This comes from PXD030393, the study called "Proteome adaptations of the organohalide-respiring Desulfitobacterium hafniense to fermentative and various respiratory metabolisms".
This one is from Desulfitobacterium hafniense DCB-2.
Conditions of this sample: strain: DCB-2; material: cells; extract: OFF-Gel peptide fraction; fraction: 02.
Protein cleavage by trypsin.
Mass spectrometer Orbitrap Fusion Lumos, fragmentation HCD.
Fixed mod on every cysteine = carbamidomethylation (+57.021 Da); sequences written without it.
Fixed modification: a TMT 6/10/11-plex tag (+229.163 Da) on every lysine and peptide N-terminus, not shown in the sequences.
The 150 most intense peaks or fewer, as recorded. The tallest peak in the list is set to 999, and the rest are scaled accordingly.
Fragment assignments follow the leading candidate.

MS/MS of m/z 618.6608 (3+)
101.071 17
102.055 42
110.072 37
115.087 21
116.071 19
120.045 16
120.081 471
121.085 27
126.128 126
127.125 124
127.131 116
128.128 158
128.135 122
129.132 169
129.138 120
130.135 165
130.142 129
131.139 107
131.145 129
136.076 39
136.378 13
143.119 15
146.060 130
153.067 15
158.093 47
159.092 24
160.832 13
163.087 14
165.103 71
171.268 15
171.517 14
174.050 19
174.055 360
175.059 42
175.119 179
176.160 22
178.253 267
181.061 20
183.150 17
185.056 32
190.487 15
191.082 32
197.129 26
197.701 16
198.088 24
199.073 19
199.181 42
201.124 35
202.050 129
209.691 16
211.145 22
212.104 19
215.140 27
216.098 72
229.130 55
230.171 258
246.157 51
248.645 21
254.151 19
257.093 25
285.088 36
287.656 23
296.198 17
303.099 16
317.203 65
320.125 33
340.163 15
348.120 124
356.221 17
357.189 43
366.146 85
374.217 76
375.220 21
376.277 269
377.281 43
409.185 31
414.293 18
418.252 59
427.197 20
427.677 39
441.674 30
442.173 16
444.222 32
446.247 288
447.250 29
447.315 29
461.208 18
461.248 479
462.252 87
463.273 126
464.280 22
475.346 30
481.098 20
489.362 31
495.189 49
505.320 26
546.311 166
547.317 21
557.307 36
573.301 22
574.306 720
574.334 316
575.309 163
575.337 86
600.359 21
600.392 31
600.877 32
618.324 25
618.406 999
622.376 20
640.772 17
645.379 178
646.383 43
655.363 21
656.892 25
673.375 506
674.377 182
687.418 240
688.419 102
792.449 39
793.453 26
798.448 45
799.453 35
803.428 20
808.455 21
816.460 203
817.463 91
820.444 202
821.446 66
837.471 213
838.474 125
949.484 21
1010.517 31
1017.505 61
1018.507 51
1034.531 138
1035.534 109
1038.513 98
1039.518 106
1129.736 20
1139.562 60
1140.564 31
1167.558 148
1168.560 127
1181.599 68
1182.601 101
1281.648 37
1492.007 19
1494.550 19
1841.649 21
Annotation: immonium Q (101.071), immonium E (102.055), immonium F (120.081), immonium F isotope (121.085), tag reporter (126.128), tag reporter (127.125), tag reporter (127.131), tag reporter (128.128), tag reporter (128.135), tag reporter (129.132), tag reporter (129.138), tag reporter (130.135), tag reporter (130.142), tag reporter (131.139), tag reporter (131.145), y1-NH3 (158.093), immonium W (159.092), y1 (175.119), internal-SQ-H2O (198.088), internal-IS (201.124), internal-SQ (216.098), y2-NH3 (229.130), cleaved tag (230.171), y2 (246.157), b1 (317.203), internal-W(diox)E-CO (320.125), internal-W(diox)E (348.120), internal-ELI (356.221), y3-NH3 (357.189), internal-FW(diox) (366.146), y3 (374.217), y3 isotope (375.220), a2 (418.252), y4-NH3 (444.222), b2 (446.247), b2 isotope (447.250), internal-W(diox)EL (461.208), y4 (461.248), y4 isotope (462.252), internal-FW(diox)E (495.189), a3 (546.311), a3 isotope (547.317), y5-NH3 (557.307), b3 (574.306), y5 (574.334), b3 isotope (575.309), y5 isotope (575.337), a4 (645.379), a4 isotope (646.383), b4-H2O (655.363), b4 (673.375), b4 isotope (674.377), y6 (687.418), y6 isotope (688.419), a5 (792.449), a5 isotope (793.453), y7-H2O (798.448), y7-H2O isotope (799.453), y7 (816.460), y7 isotope (817.463), b5 (820.444), b5 isotope (821.446), a6 (1010.517), y8-NH3 (1017.505), y8-NH3 isotope (1018.507), y8 (1034.531), y8 isotope (1035.534), b6 (1038.513), b6 isotope (1039.518), a7 (1139.562), a7 isotope (1140.564), b7 (1167.558), b7 isotope (1168.560), y9 (1181.599)
What it could be:
1. SEQVFW(diox)ELISQAR [good, 90%]
Chemical formula: C80[13C]4H129N20[15N]O26; Mass error: +4.5 ppm; Matched intensity: 67%; Cleavages seen: 12 of 12; Taxon: Desulfitobacterium hafniense; Measured neutral mass: 1852.961 Da